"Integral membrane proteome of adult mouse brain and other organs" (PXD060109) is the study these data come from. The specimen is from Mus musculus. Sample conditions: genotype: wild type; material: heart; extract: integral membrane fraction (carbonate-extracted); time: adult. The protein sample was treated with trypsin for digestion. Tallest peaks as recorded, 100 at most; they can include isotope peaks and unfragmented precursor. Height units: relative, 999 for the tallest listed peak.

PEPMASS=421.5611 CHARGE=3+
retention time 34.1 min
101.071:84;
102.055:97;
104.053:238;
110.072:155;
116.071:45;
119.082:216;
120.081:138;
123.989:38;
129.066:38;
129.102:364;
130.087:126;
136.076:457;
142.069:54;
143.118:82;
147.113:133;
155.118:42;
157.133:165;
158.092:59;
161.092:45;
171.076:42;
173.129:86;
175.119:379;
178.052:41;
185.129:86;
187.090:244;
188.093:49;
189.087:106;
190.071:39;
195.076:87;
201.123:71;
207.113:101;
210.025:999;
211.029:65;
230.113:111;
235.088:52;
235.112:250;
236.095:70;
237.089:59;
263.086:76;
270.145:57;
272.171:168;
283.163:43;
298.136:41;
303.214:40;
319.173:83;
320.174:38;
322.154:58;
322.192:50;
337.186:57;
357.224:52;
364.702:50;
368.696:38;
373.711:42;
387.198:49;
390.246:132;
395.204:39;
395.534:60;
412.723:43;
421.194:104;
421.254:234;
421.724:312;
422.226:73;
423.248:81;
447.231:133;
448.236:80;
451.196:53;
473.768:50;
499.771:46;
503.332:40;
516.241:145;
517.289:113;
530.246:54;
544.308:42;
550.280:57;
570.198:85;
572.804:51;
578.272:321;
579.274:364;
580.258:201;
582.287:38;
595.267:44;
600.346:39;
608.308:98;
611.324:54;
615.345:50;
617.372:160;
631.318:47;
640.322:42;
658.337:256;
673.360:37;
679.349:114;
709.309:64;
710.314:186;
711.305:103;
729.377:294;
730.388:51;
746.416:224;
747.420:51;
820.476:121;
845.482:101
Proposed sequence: TQSTVENLSKR, probability 0.99
Modified residues: none
Calculated mass: 1261.6626 Da
Precursor error: -0.9 ppm
Intensity explained: 16%
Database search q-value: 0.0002
Protein match: Glycerol kinase (Gk, Q64516)
Organism: Mus musculus
Observed mass: 1261.661 Da
Interpreted peaks: 175.119 y1 | 303.214 y2 | 390.246 y3 | 503.332 y4 | 617.372 y5 | 746.416 y6 | 373.711 y6^2 | 845.482 y7 | 423.248 y7^2 | 473.768 y8^2 | 517.289 y9^2 | 230.113 b2 | 158.092 y1-NH3 | 600.346 y5-NH3 | 364.702 y6-H2O^2 | 572.804 y10-NH3^2 | 101.071 imm Q | 102.055 imm E | 747.420 y6 13C
Further peaks fit a co-eluting peptide: MMMQSGR (2+), giving 319.173 y3 | 447.231 y4 | 578.272 y5 | 709.309 y6